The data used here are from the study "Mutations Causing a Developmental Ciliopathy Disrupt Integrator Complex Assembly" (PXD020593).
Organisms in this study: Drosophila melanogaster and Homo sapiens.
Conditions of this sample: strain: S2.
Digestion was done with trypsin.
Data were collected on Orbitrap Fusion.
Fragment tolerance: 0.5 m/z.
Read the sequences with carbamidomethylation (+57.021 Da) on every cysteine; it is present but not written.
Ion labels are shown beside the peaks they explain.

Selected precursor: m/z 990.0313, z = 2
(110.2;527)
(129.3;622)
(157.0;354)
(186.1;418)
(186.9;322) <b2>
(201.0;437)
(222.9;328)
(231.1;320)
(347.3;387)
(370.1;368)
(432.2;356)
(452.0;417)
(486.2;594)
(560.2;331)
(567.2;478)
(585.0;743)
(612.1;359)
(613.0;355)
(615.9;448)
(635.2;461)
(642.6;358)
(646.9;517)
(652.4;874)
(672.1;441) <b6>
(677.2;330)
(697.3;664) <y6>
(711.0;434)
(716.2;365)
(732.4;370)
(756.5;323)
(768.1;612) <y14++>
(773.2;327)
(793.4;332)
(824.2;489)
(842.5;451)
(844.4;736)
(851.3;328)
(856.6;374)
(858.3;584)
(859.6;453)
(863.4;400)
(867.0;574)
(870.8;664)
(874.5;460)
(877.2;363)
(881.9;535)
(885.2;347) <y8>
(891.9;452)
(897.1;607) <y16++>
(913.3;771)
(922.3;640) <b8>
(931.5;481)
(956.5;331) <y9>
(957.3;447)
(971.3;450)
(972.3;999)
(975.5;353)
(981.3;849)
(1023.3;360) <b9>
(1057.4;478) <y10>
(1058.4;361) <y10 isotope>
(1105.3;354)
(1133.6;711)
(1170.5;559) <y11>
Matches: {"SVEEQVHLTASTPLRPSK": "fairly confident, 90%"}
Elemental formula: C85H143N25O29
Precursor error: -0.2 ppm
Matched intensity: 19%
Backbone bonds with an ion: 8 of 17
Protein: Coilin (coil, A1Z7A8)